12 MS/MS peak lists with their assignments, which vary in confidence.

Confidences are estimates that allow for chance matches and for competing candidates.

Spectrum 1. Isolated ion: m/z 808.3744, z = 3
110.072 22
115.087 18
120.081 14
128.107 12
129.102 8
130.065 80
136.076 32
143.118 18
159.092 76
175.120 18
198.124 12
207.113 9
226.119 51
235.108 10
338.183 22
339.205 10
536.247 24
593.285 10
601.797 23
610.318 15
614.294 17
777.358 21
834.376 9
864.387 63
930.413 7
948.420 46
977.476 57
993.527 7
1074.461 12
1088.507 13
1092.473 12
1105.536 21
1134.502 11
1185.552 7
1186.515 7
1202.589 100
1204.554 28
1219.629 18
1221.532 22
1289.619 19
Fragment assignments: 1202.59 -> y9, 159.09 -> imm(W), 864.39 -> y6, 977.48 -> y7, 226.12 -> PQ internal, 948.42 -> b8, 136.08 -> imm(Y), 536.25 -> b4, 601.80 -> y9++, 1221.53 -> b10, 338.18 -> y2, 110.07 -> imm(H), 777.36 -> y5, 1105.54 -> y8, 1289.62 -> y10, 175.12 -> y1, 614.29 -> y4, 120.08 -> imm(F), 1088.51 -> y8-NH3, 198.12 -> PQ-CO internal, 128.11 -> a1, 1134.50 -> b9, 593.29 -> y9-NH3++, 339.21 -> PQL internal, 834.38 -> b7, 1185.55 -> y9-NH3, 930.41 -> b8-H2O
Putative peptide: (ac)-LNEHPSNNWSPQLSYFEYR, probability 80%

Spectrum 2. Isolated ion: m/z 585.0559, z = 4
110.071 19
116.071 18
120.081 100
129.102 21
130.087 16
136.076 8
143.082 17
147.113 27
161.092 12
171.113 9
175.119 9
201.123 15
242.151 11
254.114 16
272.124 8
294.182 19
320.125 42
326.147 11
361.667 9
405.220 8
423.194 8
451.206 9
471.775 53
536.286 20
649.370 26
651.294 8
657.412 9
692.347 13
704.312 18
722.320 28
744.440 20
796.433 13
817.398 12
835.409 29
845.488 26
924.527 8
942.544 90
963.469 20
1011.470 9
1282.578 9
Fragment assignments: 120.08 -> imm(F), 942.54 -> y8, 471.78 -> y8++, 320.13 -> FGD internal, 835.41 -> b8, 722.32 -> b7, 147.11 -> y1, 845.49 -> y7, 649.37 -> PTSHLL internal, 129.10 -> y1-H2O, 536.29 -> PTSHL internal, 744.44 -> y6, 963.47 -> b9, 294.18 -> y2, 110.07 -> imm(H), 116.07 -> a1, 704.31 -> b7-H2O, 130.09 -> y1-NH3, 254.11 -> b2-H2O, 817.40 -> b8-H2O, 242.15 -> LQ internal, 326.15 -> b6++, 361.67 -> b7++, 1282.58 -> b12, 451.21 -> QANH internal, 657.41 -> y5, 272.12 -> b2, 924.53 -> y8-H2O, 651.29 -> b6
Putative peptide: (ac)-TQANHGALQFGDIPTSHLLFK, probability 90%
Modified residues: acetylation on the N-terminus | Error: +1.4 ppm | Share of listed intensity explained: 85%

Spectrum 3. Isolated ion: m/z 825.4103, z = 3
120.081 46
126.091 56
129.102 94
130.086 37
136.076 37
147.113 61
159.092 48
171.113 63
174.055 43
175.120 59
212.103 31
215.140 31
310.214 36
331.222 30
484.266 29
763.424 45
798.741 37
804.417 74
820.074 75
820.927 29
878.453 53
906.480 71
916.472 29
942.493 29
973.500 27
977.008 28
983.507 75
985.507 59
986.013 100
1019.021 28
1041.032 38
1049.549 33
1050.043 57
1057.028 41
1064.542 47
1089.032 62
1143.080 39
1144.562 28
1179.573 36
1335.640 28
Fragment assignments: no assignments
Putative peptide: not identified

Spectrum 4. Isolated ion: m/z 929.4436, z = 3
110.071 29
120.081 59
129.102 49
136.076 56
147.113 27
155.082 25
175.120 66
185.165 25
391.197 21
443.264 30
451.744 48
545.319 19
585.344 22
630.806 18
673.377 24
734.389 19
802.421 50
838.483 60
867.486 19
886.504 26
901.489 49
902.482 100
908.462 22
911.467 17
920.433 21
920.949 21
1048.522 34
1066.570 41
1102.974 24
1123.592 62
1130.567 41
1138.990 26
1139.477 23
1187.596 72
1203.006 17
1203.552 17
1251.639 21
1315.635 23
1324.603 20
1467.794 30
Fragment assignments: 902.48 -> y8, 1187.60 -> y11, 175.12 -> y1, 1123.59 -> y11-CH4SO, 838.48 -> y8-CH4SO, 120.08 -> imm(F), 802.42 -> b6, 901.49 -> b7, 451.74 -> y8++, 1066.57 -> y10-CH4SO, 1130.57 -> y10, 155.08 -> GP internal, 673.38 -> b5, 1315.64 -> y12, 1324.60 -> b10, 734.39 -> y6, 545.32 -> b4
Putative peptide: RFQLQEVM(diox)MEFQGPMPAGM(ox)LIER, probability 45%; alternatively RFQLQEVMM(diox)EFQGPMPAGM(ox)LIER, probability 45%
The fragments leave the site open.

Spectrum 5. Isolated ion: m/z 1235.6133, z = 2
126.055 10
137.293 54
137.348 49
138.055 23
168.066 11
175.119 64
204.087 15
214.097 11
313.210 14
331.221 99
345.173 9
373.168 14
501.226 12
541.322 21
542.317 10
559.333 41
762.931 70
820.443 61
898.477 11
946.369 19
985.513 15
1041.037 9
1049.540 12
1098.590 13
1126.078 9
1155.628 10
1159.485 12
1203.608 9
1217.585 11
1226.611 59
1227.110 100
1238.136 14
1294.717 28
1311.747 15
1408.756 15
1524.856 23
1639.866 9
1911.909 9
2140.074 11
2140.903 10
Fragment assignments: 1227.11 -> precursor-NH3++, 331.22 -> y2, 762.93 -> y13++, 175.12 -> y1, 820.44 -> y14++, 1226.61 -> precursor-H2O++, 559.33 -> y4, 1294.72 -> y11-NH3, 1524.86 -> y13, 541.32 -> y4-H2O, 946.37 -> b7, 985.51 -> y17++, 1408.76 -> y12-NH3, 1311.75 -> y11, 313.21 -> y2-H2O, 373.17 -> b2, 1098.59 -> y9-NH3, 1159.49 -> b9, 1049.54 -> y18++, 501.23 -> b3, 898.48 -> y7-NH3, 345.17 -> a2, 1911.91 -> b16
Putative peptide: WWQSQN(deam)DVNPVSLQLDLDRR, probability 90%
Modified residues: deamidation on N6 | Error: +3.4 ppm | Share of listed intensity explained: 73%

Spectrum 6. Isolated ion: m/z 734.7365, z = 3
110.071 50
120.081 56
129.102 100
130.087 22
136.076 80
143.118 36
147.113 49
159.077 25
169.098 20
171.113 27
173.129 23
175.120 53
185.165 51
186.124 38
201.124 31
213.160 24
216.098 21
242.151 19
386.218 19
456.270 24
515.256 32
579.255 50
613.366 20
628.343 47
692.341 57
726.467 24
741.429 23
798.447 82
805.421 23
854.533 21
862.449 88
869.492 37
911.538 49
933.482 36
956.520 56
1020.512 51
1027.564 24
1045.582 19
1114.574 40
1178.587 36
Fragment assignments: 862.45 -> y7, 798.45 -> y7-CH4SO, 692.34 -> y5, 956.52 -> y9-CH4SO, 175.12 -> y1, 185.17 -> a2, 1020.51 -> y9, 579.26 -> y4, 911.54 -> b8, 628.34 -> y5-CH4SO, 1178.59 -> y11, 933.48 -> y8, 515.26 -> y4-CH4SO, 456.27 -> b8++, 213.16 -> b2, 741.43 -> y6-CH4SO, 805.42 -> y6, 216.10 -> SAG internal, 613.37 -> b5, 242.15 -> AGL internal, 386.22 -> y3-CH4SO
Putative peptide: LVK(cam)SQLQGLSASAGLLEQM(ox)R, probability 65%; alternatively (cam)-LVKSQLQGLSASAGLLEQM(ox)R, probability 5%
The fragments leave the site open.

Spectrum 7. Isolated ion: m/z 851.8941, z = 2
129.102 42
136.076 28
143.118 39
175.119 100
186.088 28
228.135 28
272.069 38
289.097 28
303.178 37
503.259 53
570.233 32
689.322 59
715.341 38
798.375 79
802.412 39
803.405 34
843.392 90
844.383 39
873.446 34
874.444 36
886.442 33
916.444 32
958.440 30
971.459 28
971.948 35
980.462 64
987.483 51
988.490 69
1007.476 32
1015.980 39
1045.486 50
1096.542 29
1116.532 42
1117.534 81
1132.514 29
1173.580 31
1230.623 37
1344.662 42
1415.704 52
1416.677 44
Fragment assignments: 175.12 -> y1, 689.32 -> y6, 503.26 -> y4, 987.48 -> y9, 1116.53 -> y10, 802.41 -> y7, 272.07 -> b2-NH3, 303.18 -> y2, 874.44 -> y8 iso1, 873.45 -> y8, 570.23 -> b5-NH3, 289.10 -> b2
Putative peptide: QC(cam)ANLQ(deam)NAIADAEQR, probability 95%
Modified residues: carbamidomethylation on C2 and deamidation on Q6 | Error: -0.2 ppm | Share of listed intensity explained: 31%

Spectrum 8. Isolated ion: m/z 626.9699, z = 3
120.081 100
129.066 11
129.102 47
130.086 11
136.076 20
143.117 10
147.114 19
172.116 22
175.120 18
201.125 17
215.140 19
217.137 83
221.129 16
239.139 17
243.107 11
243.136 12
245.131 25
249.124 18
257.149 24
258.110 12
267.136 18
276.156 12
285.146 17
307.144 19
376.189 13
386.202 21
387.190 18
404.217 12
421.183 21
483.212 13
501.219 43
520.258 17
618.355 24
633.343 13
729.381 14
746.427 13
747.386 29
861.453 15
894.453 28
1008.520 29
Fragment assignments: 120.08 -> imm(F), 129.10 -> y1-H2O, 501.22 -> b4, 747.39 -> y6, 894.45 -> y7, 618.36 -> y5, 257.15 -> a2, 386.20 -> y3-H2O, 147.11 -> y1, 215.14 -> LT internal, 267.14 -> b2-H2O, 387.19 -> y3-NH3, 285.15 -> b2, 729.38 -> y6-H2O, 483.21 -> b4-H2O, 258.11 -> QE internal, 404.22 -> y3, 276.16 -> y2, 130.09 -> y1-NH3, 243.11 -> NQ internal
Putative peptide: (ac)-ELTDLNQEFETLQEK, probability 85%
Modified residues: acetylation on the N-terminus | Error: -0.8 ppm | Share of listed intensity explained: 55%

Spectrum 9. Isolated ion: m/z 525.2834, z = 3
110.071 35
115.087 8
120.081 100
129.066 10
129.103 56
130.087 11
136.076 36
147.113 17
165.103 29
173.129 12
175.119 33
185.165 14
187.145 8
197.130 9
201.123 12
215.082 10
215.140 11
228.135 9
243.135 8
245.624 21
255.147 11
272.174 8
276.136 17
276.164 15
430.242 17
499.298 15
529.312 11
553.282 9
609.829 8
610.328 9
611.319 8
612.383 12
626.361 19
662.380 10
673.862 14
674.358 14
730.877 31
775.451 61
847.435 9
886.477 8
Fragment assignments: 175.12 -> y1, 730.88 -> y13++, 626.36 -> y6, 430.24 -> y4, 674.36 -> y12++ iso1, 673.86 -> y12++, 529.31 -> y5, 255.15 -> y2-NH3, 847.44 -> b7, 228.14 -> b2, 553.28 -> y10++, 610.33 -> y11++ iso1, 609.83 -> y11++, 272.17 -> y2
Putative peptide: INQLLQDTPVASPR and a sodium ion in place of a proton (+21.982 Da), position not fixed by the fragments, probability 90%

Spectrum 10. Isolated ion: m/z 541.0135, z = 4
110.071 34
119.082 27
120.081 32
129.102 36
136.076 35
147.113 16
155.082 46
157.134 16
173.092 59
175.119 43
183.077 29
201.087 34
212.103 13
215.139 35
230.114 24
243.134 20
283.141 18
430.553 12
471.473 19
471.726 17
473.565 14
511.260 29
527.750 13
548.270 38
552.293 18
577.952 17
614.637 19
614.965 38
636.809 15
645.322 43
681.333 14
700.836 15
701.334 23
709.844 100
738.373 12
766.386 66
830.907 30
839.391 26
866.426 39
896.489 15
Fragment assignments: 709.84 -> y11++, 766.39 -> y12++, 173.09 -> a2, 645.32 -> y10++, 175.12 -> y1, 866.43 -> y14++, 215.14 -> EI-CO internal, 136.08 -> imm(Y), 201.09 -> b2, 110.07 -> imm(H), 830.91 -> y13++, 511.26 -> y12+++, 183.08 -> b2-H2O, 230.11 -> TQ internal, 701.33 -> y11-NH3++, 243.13 -> EI internal, 552.29 -> y8++, 577.95 -> y14+++, 636.81 -> y10-NH3++, 700.84 -> y11-H2O++, 473.57 -> y11+++, 212.10 -> TQ-H2O internal, 430.55 -> y10+++
Putative peptide: EATQAEIEADRSYQH(cam)SLR, probability 35%

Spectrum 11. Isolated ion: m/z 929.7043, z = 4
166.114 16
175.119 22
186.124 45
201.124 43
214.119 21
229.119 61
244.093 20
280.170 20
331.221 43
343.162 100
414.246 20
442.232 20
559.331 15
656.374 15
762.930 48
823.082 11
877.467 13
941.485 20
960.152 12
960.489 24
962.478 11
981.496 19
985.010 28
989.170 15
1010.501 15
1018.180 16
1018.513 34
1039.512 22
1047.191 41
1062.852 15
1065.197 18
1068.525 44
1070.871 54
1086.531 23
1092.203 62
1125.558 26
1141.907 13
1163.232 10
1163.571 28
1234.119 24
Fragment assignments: 343.16 -> b3, 1092.20 -> y28+++, 229.12 -> b2, 762.93 -> y13++, 186.12 -> NV-CO internal, 1068.53 -> y27+++, 201.12 -> a2, 331.22 -> y2, 1163.57 -> y30+++ iso1, 985.01 -> y17++, 1234.12 -> y20-H2O++, 1039.51 -> y26+++, 175.12 -> y1, 214.12 -> NV internal, 442.23 -> b4, 244.09 -> EN internal, 280.17 -> y4++, 166.11 -> y2++, 656.37 -> y11++, 1010.50 -> y25+++, 559.33 -> y4, 877.47 -> y15++, 962.48 -> y23+++, 1163.23 -> y30+++
Putative peptide: VENVASSSGPM(ox)RW(ox)WQSQNDVNPVSLQLDLDRR, probability 25%; alternatively VENVASSSGPM(ox)RWW(ox)QSQNDVNPVSLQLDLDRR, probability 25%; alternatively VENVASSSGPMRW(ox)W(ox)QSQNDVNPVSLQLDLDRR, probability 10%; alternatively VENVASSSGP(ox)M(ox)RWWQSQNDVNPVSLQLDLDRR, probability 5%
The fragments leave the site open.

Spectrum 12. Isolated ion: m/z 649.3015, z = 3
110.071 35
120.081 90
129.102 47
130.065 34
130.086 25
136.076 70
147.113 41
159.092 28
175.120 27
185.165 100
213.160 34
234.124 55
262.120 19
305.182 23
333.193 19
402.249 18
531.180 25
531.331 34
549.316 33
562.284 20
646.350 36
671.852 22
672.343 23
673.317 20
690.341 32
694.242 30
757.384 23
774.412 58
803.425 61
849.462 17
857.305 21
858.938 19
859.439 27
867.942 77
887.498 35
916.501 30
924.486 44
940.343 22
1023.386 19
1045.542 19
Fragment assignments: 136.08 -> imm(Y), 774.41 -> y6, 129.10 -> y1-H2O, 147.11 -> y1, 646.35 -> y5, 110.07 -> imm(H), 887.50 -> y7, 531.33 -> y4, 694.24 -> b5, 130.09 -> y1-NH3, 531.18 -> b4, 757.38 -> y6-NH3, 940.34 -> b7-H2O, 857.31 -> b6
Putative peptide: DYS(fo)HYYTTIQDLRDK, probability 60%; alternatively (fo)-DYSHYYTTIQDLRDK, probability 20%
The fragments leave the site open.

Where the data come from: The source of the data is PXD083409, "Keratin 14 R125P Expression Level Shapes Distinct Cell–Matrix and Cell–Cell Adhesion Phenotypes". Sample species: Homo sapiens. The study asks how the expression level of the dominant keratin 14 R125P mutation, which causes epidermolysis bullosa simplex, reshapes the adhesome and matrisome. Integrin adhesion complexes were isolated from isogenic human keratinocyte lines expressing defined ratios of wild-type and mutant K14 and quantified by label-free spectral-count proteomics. Proteins were subjected to digestion with trypsin. The data come from Q Exactive HF.